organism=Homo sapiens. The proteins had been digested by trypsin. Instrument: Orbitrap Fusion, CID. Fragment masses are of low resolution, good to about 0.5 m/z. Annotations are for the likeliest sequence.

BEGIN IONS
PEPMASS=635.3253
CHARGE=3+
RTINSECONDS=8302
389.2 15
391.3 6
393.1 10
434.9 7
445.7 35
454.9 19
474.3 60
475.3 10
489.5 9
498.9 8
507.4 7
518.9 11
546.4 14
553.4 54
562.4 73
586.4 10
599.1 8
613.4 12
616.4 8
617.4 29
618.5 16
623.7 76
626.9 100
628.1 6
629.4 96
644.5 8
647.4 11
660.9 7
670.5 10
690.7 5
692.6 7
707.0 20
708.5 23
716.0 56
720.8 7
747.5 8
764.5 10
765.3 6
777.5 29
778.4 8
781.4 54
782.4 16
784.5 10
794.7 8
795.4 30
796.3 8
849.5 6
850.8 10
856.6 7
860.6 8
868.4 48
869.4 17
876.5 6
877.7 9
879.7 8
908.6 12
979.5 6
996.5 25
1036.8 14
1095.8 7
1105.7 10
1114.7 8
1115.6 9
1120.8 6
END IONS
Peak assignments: y4 (474.3), y6 (781.4), y6++ (391.3), y7 (868.4), y7++ (434.9), y8 (996.5), y8++ (498.9), b1 (393.1), b4 (708.5), b5 (795.4), b6 (908.6), b7++ (518.9), b8++ (562.4), b10++ (716.0), b11++ (764.5), y5-H2O (616.4), y8-NH3 (979.5), y13-H2O++ (747.5), b5-H2O (777.5), b8-H2O++ (553.4), b9-H2O++ (626.9), b10-H2O++ (707.0), b13-H2O++ (856.6), precursor-H2O+++ (629.4), y4 M+1 (475.3), b5-H2O M+1 (778.4), y6 M+1 (782.4), b5 M+1 (796.3), y7 M+1 (869.4)
Interpretation: [+229.1629]-YMALSLQSFC[+57.0215]PTTR - 99%
Mods: a TMT 6/10/11-plex tag on the N-terminus and carbamidomethylation on C10
Elemental formula: C81[13C]4H135N20[15N]O24S2
Monoisotopic mass: 1902.9535 Da
Precursor error: +0.3 ppm
Bond coverage: 8 of 13
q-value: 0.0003
Organism: Homo sapiens
Measured neutral mass: 1902.954 Da
Residues whose order the peaks leave open: M2-L4, F9-C10, T12-R14